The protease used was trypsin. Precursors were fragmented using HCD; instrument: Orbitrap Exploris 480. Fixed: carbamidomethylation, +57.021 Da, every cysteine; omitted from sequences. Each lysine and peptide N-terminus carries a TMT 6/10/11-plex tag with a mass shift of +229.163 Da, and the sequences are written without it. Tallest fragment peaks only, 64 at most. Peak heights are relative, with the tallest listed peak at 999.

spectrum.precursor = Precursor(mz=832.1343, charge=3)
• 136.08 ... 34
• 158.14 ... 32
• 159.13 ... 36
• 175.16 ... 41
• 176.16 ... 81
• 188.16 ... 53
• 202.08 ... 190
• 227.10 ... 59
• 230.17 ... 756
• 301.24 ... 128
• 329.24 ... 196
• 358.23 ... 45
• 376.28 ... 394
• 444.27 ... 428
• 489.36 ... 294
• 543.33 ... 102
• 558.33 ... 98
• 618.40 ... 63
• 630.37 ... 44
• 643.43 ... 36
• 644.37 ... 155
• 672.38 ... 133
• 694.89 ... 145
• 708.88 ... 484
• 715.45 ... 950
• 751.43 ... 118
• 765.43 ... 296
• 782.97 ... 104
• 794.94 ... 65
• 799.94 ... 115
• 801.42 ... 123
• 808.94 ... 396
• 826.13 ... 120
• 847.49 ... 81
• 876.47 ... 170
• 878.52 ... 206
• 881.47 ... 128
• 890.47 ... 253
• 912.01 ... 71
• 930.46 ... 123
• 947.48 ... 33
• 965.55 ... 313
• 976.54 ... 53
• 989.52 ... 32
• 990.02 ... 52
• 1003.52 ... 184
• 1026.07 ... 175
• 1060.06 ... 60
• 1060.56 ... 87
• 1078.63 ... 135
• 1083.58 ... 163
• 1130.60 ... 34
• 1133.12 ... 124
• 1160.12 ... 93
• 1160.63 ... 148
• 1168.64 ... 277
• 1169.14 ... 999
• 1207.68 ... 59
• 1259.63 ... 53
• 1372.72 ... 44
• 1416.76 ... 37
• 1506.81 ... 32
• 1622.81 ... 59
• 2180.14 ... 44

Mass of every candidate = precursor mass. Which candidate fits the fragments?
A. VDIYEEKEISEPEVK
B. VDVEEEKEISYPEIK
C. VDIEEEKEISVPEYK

B, VDVEEEKEISYPEIK.

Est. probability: 0.99
Interpreted peaks:
imm(Y): 136.08
int PE: 227.10
whole tag: 230.17
a1: 301.24
b1: 329.24
y4++: 358.23
y1: 376.28
b2: 444.27
y2: 489.36
b3: 543.33
y3: 618.40
b7++: 644.37
b4: 672.38
b8++: 708.88
y4: 715.45
b9++: 765.43
y9++: 782.97
b10-H2O++: 799.94
b5: 801.42
b10++: 808.94
p-H2O+++: 826.13
y10++: 847.49
y5: 878.52
b11-H2O++: 881.47
b11++: 890.47
y11++: 912.01
b6: 930.46
y6: 965.55
y12++: 976.54
b13++: 1003.52
y13++: 1026.07
b14++: 1060.06
b14++ 13C: 1060.56
y7: 1078.63
y14++: 1083.58
y8: 1207.68
b8: 1416.76